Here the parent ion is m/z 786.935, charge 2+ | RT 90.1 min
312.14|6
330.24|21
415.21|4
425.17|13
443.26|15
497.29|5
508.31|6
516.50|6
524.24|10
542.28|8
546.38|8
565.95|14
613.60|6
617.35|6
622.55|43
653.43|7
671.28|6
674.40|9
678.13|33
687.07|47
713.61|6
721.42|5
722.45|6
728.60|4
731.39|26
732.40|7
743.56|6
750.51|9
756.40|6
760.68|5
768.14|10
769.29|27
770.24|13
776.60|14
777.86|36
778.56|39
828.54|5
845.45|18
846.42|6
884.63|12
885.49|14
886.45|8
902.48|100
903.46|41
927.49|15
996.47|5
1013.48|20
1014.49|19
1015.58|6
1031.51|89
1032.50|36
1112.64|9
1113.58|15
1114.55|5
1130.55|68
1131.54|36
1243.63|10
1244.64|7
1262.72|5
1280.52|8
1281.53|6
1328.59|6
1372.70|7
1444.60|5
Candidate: SIEIVEGNGGAGTIKK
Est. probability: 0.99
Modifications: none
Chemical formula: C67H117N19O24
Bonds covered: 11 of 15
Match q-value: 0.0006
Neutral mass: 1571.855 Da
Peak assignments:
312.14 b3-H2O
330.24 b3
415.21 a4
425.17 b4-H2O
443.26 b4
524.24 b5-H2O
542.28 b5
546.38 y5
565.95 y12(2+)
617.35 y6
622.55 y13(2+)
653.43 b6-H2O
671.28 b6
674.40 y7
687.07 y14(2+)
731.39 y8
732.40 y8 M+1
743.56 y15(2+)
777.86 p-H2O(2+)
828.54 y9-NH3
845.45 y9
846.42 y9 M+1
885.49 y10-NH3
886.45 y10-NH3 M+1
902.48 y10
903.46 y10 M+1
1013.48 y11-H2O
1031.51 y11
1032.50 y11 M+1
1112.64 y12-H2O
1113.58 y12-NH3
1114.55 y12-NH3 M+1
1130.55 y12
1131.54 y12 M+1
1243.63 y13
1244.64 y13 M+1
1280.52 b14-H2O
1372.70 y14

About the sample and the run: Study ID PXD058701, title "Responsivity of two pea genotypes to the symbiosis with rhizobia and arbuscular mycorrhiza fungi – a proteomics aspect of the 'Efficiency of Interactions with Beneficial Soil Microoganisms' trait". Sample species: Lathyrus oleraceus. The peptides come from proteins digested with trypsin. Instrument: LTQ Orbitrap; fragmentation: CID. Expect fragment mass errors of up to 0.5 m/z.